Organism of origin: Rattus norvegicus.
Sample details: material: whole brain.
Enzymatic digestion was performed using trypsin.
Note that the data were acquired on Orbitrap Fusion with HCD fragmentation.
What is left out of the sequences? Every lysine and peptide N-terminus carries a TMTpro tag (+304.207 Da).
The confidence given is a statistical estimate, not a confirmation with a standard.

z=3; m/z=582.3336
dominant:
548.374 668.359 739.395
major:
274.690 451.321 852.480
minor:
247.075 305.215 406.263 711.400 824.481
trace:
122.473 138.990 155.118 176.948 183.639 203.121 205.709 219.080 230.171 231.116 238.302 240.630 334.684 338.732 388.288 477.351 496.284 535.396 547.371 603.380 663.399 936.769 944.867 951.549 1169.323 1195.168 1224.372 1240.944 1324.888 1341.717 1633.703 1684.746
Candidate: TFDAIVMDPK
Conf.: confident
PTMs: only the fixed ones
Formula: C67[13C]14H131N13[15N]4O22S
Mass error: +3.6 ppm
Share of listed intensity explained: 85%
Backbone bonds with an ion: 8 of 9
From protein: Protein disulfide-isomerase A4 (Pdia4, P38659)
Organism: Rattus norvegicus
Observed mass: 1743.979 Da
Order not fixed by the main ion series: F2-D3
Matched peaks: 203.121 = internal VM-28; 219.080 = internal MD-28; 231.116 = internal VM; 247.075 = internal MD; 274.690 = y2^2+; 305.215 = tag ion; 406.263 = b1; 451.321 = y1; 548.374 = y2; 663.399 = y3; 668.359 = b3; 711.400 = a4; 739.395 = b4; 824.481 = a5; 852.480 = b5; 951.549 = b6